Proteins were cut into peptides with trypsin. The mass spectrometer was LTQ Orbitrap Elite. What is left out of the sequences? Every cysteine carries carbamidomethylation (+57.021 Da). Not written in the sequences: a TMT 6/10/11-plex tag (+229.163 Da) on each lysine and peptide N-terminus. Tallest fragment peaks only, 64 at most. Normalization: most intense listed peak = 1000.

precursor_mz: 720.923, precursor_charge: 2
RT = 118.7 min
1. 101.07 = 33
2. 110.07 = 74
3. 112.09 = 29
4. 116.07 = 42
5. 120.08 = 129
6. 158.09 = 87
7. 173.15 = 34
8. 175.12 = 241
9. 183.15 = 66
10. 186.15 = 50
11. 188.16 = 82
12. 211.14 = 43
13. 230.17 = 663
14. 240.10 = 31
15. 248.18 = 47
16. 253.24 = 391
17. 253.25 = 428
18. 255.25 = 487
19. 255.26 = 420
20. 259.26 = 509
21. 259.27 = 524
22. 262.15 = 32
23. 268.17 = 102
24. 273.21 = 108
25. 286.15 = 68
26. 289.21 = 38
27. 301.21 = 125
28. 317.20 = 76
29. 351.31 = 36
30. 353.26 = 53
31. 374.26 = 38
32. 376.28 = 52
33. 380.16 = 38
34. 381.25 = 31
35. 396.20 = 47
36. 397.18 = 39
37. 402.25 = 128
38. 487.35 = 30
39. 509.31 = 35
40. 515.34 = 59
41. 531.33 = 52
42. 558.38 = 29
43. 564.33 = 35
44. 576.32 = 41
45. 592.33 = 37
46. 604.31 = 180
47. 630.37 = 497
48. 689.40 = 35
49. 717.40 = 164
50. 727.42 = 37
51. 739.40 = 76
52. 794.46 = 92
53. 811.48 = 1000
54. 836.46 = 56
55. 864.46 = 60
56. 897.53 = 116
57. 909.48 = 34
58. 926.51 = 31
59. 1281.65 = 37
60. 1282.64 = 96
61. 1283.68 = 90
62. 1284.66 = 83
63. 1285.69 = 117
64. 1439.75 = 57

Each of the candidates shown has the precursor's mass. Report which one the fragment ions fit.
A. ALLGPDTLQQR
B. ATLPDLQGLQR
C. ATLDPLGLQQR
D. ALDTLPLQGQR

C (ATLDPLGLQQR). The counts of b and y ions that match are 3 for A, 6 for B, 9 for C and 4 for D.

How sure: 99%
Peak labels:
| m/z | ion |
|---|---|
| 175.12 | y(1) |
| 811.48 | y(7) |
| 926.51 | y(8) |
| 301.21 | b(1) |
| 402.25 | b(2) |
| 515.34 | b(3) |
| 630.37 | b(4) |
| 727.42 | b(5) |
| 897.53 | b(7) |
| 158.09 | y(1)-NH3 |
| 286.15 | y(2)-NH3 |
| 794.46 | y(7)-NH3 |
| 909.48 | y(8)-NH3 |
| 273.21 | a(1) |
| 374.26 | a(2) |
| 487.35 | a(3) |
| 268.17 | internal PLG |
| 381.25 | internal PLGL |
| 509.31 | internal PLGLQ |
| 101.07 | Imm-Q |
| 112.09 | Imm-R-NH3 |
| 230.17 | tag ion |